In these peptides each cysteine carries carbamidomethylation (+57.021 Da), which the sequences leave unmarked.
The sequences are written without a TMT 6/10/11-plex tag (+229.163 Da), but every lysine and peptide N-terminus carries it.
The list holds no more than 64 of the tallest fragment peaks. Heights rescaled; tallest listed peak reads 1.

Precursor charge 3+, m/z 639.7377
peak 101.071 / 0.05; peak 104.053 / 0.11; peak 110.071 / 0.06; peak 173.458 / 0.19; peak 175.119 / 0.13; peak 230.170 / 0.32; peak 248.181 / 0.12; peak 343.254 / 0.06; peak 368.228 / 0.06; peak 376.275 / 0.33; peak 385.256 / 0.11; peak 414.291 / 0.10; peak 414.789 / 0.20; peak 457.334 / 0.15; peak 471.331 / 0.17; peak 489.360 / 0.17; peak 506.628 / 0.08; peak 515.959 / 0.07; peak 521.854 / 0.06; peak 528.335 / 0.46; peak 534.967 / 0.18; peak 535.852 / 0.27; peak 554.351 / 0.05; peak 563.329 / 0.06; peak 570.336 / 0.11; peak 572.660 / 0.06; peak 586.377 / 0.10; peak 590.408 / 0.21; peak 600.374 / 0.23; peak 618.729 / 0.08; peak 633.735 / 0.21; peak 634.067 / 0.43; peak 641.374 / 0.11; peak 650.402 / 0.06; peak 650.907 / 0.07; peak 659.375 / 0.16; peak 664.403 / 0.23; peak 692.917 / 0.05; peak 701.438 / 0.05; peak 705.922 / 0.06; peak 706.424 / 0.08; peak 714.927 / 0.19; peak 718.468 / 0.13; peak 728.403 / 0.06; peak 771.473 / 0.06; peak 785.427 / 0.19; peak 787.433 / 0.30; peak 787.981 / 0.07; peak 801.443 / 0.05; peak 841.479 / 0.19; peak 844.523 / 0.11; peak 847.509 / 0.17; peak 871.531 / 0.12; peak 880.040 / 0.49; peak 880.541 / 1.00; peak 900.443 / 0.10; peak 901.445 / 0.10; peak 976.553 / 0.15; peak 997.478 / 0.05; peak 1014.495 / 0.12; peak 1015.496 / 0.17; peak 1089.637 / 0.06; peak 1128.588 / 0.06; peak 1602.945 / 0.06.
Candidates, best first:
1. LKQIEEQTIK (confidence 99%)
Theoretical neutral mass: 1916.1915 Da | Mass error: -0.1 ppm | Share of listed intensity explained: 40% | Backbone bonds with an ion: 8 of 9 | From protein: Radixin (RDX, P35241) | Protein positions: 351-360 | Organism: Homo sapiens | Measured neutral mass: 1916.191 Da | Residues the ladder does not order: K2-Q3
Marked peaks: Imm-Q (101.071); whole tag (230.170); b1 (343.254); y1 (376.275); b3 2+ (414.789); b4 2+ (471.331); y2 (489.360); b5 2+ (535.852); y3 (590.408); b6 2+ (600.374); p-H2O 3+ (633.735); p-NH3 3+ (634.067); b7 2+ (664.403); y4-NH3 (701.438); b8-H2O 2+ (705.922); b8-H2O 2+ isotope (706.424); b8 2+ (714.927); y4 (718.468); b9 2+ (771.473); y9 2+ (787.981); y5 (847.509); y6 (976.553); y7 (1089.637)

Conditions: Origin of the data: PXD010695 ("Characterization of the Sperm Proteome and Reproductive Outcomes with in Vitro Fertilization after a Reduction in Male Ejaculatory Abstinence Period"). Origin (species): Homo sapiens. The sample: material: sperm from semen; clinical group: normal. enzyme=trypsin. Data were collected with HCD fragmentation on Orbitrap Fusion.